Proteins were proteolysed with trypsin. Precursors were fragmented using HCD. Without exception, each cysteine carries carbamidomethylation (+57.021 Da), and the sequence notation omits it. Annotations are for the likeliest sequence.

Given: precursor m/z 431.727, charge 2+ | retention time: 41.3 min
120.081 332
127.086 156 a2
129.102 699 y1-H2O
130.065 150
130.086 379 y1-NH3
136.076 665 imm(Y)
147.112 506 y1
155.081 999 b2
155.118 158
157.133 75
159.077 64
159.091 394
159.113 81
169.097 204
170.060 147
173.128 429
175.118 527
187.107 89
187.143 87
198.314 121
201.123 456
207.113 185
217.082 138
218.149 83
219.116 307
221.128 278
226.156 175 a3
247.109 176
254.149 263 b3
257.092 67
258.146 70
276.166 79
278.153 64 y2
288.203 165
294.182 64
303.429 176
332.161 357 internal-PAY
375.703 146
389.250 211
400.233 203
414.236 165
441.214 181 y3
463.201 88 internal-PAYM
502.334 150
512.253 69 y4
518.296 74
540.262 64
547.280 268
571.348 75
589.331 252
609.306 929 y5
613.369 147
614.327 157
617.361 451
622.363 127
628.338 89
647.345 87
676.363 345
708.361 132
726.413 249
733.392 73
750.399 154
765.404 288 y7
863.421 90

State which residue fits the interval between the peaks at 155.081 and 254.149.
The gap is 99.068, which matches valine (V), residue mass 99.068.

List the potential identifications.
PGVPAYMK (99%)